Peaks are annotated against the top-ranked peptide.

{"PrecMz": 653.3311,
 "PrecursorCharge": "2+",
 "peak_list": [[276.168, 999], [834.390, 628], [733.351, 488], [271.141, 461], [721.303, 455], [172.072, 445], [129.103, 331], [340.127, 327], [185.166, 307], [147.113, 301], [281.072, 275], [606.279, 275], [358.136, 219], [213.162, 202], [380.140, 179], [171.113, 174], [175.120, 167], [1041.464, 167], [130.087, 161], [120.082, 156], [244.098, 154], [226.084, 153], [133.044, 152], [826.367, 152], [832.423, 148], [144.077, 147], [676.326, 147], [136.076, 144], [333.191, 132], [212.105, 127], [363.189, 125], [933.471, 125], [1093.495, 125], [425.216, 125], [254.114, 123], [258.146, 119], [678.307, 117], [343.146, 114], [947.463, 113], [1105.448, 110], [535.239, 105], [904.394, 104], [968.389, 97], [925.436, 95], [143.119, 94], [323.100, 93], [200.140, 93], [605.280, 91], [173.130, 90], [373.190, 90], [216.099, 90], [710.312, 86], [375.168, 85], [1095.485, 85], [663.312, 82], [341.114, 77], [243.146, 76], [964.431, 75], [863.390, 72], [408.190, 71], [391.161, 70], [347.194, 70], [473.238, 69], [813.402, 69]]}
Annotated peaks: 133.044 (immonium C(cam)), 175.120 (y1), 185.166 (a2), 213.162 (b2), 258.146 (internal TVG), 276.168 (y2), 373.190 (b3), 676.326 (y6), 733.351 (y7), 832.423 (y8), 933.471 (y9), 1093.495 (y10)
Call: IVC(+57.02)TVGPSTN(+0.98)TR [98%]
Modifications: carbamidomethylation on C3 and deamidation on N10
Chemical formula: C53H92N16O20S
Explained intensity: 27%
Bond coverage: 7 of 11
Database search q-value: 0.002
Observed mass: 1304.648 Da

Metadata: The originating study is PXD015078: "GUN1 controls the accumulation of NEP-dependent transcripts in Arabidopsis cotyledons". Taxonomy: Arabidopsis thaliana. Experimental condition: strain: Col-0; genotype: wild type; material: seedlings (cotyledons); treatment: lincomycin; time: 6 days after sowing; extract: soluble protein fraction. Digestion of the proteins employed trypsin. Measurements were performed with Q Exactive as the instrument.